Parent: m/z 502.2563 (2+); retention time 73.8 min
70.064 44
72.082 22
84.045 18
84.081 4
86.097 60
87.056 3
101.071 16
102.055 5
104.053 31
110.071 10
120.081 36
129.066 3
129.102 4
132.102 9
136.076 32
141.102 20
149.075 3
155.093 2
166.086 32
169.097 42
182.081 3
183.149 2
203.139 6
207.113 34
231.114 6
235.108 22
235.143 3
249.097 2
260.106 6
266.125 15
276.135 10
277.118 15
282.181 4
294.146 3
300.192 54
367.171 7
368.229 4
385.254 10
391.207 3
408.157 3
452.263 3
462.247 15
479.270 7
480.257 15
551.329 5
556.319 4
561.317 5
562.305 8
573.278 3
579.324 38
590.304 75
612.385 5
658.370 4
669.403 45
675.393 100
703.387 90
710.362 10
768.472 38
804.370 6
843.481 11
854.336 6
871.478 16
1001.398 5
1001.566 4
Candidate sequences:
#1 HQTIVMQF [firm, 99%]
Molecular formula: C45H70N12O12S | Explained intensity: 34% | Backbone bonds with an ion: 6 of 7 | Residues the ladder does not order: H1-Q2
Fragment matches:
70.064 44 ?
72.082 22 immonium V
84.045 18 immonium Q-NH3
84.081 4 ?
86.097 60 immonium L/I
87.056 3 ?
101.071 16 immonium Q
102.055 5 ?
104.053 31 immonium M
110.071 10 immonium H
120.081 36 immonium F
129.066 3 ?
129.102 4 ?
132.102 9 ?
136.076 32 ?
141.102 20 ?
149.075 3 ?
155.093 2 ?
166.086 32 y1
169.097 42 ?
182.081 3 ?
183.149 2 ?
203.139 6 ?
207.113 34 ?
231.114 6 ?
235.108 22 ?
235.143 3 ?
249.097 2 b2-NH3
260.106 6 ?
266.125 15 b2
276.135 10 y2-H2O
277.118 15 y2-NH3
282.181 4 ?
294.146 3 y2
300.192 54 ?
367.171 7 b3
368.229 4 ?
385.254 10 ?
391.207 3 ?
408.157 3 y3-NH3
452.263 3 a4
462.247 15 b4-H2O
479.270 7 ?
480.257 15 b4
551.329 5 a5
556.319 4 ?
561.317 5 b5-H2O
562.305 8 b5-NH3
573.278 3 ?
579.324 38 b5
590.304 75 ?
612.385 5 ?
658.370 4 ?
669.403 45 ?
675.393 100 ?
703.387 90 ?
710.362 10 b6
768.472 38 ?
804.370 6 ?
843.481 11 ?
854.336 6 ?
871.478 16 ?
1001.398 5 ?
1001.566 4 ?

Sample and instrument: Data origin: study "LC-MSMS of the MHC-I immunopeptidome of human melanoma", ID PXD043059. Sample species: Homo sapiens. These are peptides measured without any protease digest. The mass spectrometer used for acquisition was orbitrap.